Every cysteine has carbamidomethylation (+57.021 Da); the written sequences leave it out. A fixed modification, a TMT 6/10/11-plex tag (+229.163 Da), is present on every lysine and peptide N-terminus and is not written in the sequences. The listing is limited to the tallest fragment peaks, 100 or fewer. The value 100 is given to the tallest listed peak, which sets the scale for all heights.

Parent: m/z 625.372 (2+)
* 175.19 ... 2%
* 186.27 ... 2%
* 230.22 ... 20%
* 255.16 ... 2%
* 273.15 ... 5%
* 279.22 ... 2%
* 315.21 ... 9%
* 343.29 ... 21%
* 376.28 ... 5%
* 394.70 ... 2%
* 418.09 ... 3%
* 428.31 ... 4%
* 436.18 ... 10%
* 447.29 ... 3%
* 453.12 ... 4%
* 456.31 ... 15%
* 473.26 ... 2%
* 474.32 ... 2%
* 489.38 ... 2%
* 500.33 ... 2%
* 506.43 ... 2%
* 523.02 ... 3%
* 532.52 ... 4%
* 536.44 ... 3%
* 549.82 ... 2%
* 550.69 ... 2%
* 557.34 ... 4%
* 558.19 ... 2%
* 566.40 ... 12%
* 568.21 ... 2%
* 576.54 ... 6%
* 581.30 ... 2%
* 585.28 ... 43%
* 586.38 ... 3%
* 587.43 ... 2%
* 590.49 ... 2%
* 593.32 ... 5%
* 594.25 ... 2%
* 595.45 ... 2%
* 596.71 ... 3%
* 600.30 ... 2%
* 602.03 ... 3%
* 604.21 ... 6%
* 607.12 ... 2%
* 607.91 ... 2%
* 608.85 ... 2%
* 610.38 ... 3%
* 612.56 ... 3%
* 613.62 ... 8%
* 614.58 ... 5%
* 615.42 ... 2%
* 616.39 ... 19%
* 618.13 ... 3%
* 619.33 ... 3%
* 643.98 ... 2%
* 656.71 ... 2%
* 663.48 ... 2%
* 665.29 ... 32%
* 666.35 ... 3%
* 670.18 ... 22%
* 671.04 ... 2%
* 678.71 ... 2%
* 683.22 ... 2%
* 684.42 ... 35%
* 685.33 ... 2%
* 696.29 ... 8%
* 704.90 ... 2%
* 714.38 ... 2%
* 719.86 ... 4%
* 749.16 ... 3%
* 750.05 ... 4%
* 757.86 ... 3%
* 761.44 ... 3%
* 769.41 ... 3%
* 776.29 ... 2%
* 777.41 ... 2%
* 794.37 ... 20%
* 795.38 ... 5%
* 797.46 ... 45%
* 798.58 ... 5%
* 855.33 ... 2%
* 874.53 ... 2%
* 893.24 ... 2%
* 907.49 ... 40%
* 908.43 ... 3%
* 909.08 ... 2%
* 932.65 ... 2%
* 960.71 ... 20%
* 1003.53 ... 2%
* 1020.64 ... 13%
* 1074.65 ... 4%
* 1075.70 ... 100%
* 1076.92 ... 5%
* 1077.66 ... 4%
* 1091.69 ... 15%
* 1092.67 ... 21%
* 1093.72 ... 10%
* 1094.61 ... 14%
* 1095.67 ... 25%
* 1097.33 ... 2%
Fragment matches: [(453.12, "y3+ +YDR"), (566.40, "y4+ +L"), (665.29, "y5+ +V"), (794.37, "y6+ +E"), (907.49, "y7+ +L"), (343.29, "b1+ +L"), (456.31, "b2+ +L"), (585.28, "b3+ +E"), (684.42, "b4+ +V"), (797.46, "b5+ +L"), (960.71, "b6+ +Y"), (1075.70, "b7+ +D"), (273.15, "y2-NH3+"), (436.18, "y3-NH3+"), (776.29, "y6-H2O+"), (777.41, "y6-NH3+"), (315.21, "a1+"), (428.31, "a2+"), (557.34, "a3+"), (616.39, "precursor-H2O++"), (586.38, "b3+ isotope"), (685.33, "b4+ isotope"), (795.38, "y6+ isotope"), (798.58, "b5+ isotope"), (908.43, "y7+ isotope")]
Rank 1: LLEVLYDR (confidence 99%)
Molecular formula: C55[13C]4H97N12[15N]O16 | Calculated monoisotopic mass: 1248.7281 Da | Intensity explained: 58% | Bond coverage: 7 of 7 | Source protein: MAPK/MAK/MRK overlapping kinase (PAPYR_1548, A0ABQ8UVT8) | Precursor neutral mass: 1248.729 Da | Residues the ladder does not order: none

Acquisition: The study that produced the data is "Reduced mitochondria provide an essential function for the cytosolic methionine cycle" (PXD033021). Organism(s): Paratrimastix pyriformis. Recorded for this sample: material: cells; tmt channels: differential centrifugation subcellular fractions (LOPIT). The proteins had been digested by trypsin. Acquisition: CID on Orbitrap Fusion. Fragment m/z values are accurate only to about 0.5.